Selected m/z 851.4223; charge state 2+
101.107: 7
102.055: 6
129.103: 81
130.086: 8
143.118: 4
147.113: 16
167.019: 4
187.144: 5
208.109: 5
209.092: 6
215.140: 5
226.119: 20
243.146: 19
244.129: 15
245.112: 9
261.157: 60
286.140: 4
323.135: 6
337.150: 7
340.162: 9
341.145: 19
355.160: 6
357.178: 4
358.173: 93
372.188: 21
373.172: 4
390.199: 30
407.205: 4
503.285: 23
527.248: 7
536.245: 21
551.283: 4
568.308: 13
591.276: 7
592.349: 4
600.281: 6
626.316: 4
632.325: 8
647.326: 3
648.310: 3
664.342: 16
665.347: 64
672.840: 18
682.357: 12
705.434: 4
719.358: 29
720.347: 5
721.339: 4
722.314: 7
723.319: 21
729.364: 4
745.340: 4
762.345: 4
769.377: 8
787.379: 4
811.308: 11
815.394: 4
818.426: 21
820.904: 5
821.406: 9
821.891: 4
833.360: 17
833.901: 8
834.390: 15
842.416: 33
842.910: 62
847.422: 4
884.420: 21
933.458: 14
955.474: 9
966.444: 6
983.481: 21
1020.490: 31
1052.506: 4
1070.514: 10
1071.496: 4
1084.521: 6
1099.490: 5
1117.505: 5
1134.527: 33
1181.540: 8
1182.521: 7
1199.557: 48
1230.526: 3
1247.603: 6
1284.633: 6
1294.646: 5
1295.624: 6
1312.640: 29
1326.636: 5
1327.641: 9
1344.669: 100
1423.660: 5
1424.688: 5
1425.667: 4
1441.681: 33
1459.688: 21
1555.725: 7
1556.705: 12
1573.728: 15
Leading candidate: KNDPLNSDVSEIENK
Est. probability: 99%
Molecular formula: C70H116N20O29 | Error: +4.9 ppm | Intensity explained: 78% | Protein match: Polyamine aminopropyltransferase (speE, Q6LWX0) | Taxon: Methanococcus maripaludis | Order taken from the database: none
Labelled peaks:
101.107: a1
102.055: Imm-E
129.103: y1-H2O
130.086: y1-NH3
147.113: y1
226.119: b2-NH3
243.146: b2
244.129: y2-NH3
261.157: y2
340.162: b3-H2O
341.145: b3-NH3
357.178: internal IEN
358.173: b3
372.188: y3-H2O
373.172: y3-NH3
390.199: y3
503.285: y4
527.248: b10-NH3++
551.283: b5-NH3
568.308: b5
591.276: b11-H2O++
600.281: b11++
626.316: internal PLNSDV
632.325: y5
648.310: b12-NH3++
664.342: b6-H2O
672.840: y12++
682.357: b6
719.358: y6
721.339: b13++
769.377: b7
787.379: y14++
818.426: y7
842.416: parent-H2O++
842.910: parent-NH3++
884.420: b8
933.458: y8
966.444: b9-NH3
983.481: b9
1020.490: y9
1052.506: b10-H2O
1070.514: b10
1117.505: y10-NH3
1134.527: y10
1181.540: b11-H2O
1182.521: b11-NH3
1199.557: b11
1247.603: y11
1294.646: b12-H2O
1295.624: b12-NH3
1312.640: b12
1327.641: y12-NH3
1344.669: y12
1423.660: b13-H2O
1441.681: b13
1459.688: y13
1555.725: b14
1556.705: y14-NH3
1573.728: y14

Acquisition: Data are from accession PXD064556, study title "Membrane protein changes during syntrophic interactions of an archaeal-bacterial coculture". The study's record names Nitratidesulfovibrio vulgaris str. Hildenborough and Methanococcus maripaludis S2. The sample: treatment: monoculture; material: whole cells; medium: CCMA medium, anaerobic, 37 °C; time: stationary phase. Protein cleavage by trypsin. The mass spectrometer used was Orbitrap Exploris 480, with HCD as the fragmentation method.